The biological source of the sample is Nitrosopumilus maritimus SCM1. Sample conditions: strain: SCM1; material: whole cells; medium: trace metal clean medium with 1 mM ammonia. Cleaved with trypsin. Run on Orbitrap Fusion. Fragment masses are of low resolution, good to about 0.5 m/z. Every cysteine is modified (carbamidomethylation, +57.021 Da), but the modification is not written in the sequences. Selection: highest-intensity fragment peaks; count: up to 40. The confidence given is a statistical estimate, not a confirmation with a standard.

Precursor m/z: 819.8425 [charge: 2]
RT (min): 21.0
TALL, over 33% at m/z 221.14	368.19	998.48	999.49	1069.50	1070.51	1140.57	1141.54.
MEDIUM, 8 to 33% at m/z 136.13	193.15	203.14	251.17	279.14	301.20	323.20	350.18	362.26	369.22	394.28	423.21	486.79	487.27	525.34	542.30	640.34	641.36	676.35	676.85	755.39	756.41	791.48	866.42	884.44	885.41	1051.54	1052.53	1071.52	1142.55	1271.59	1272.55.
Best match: GYFMAANEDDYNTK [0.99]
Chemical formula: C71H99N17O26S; Precursor mass error: +2.2 ppm; Protein: 5-formaminoimidazole-4-carboxamide-1-(beta)-D-ribofuranosyl 5'-monophosphate synthetase (purP, A9A1D3); Species: Nitrosopumilus maritimus; Neutral mass: 1637.670 Da; Order not fixed by the main ion series: N7-D9, N12-K14
Annotation:
- 136.13: imm Y
- 193.15: a2
- 203.14: b2-H2O
- 221.14: b2
- 350.18: b3-H2O
- 362.26: y3
- 368.19: b3
- 369.22: b3 M+1
- 525.34: y4
- 542.30: a5
- 640.34: y5
- 641.36: b6
- 755.39: y6 or b7
- 791.48: y13++
- 866.42: b8-H2O or y7-H2O
- 884.44: y7 or b8
- 998.48: y8
- 1069.50: y9
- 1070.51: y9 M+1
- 1140.57: y10
- 1141.54: y10 M+1
- 1271.59: y11
- 1272.55: y11 M+1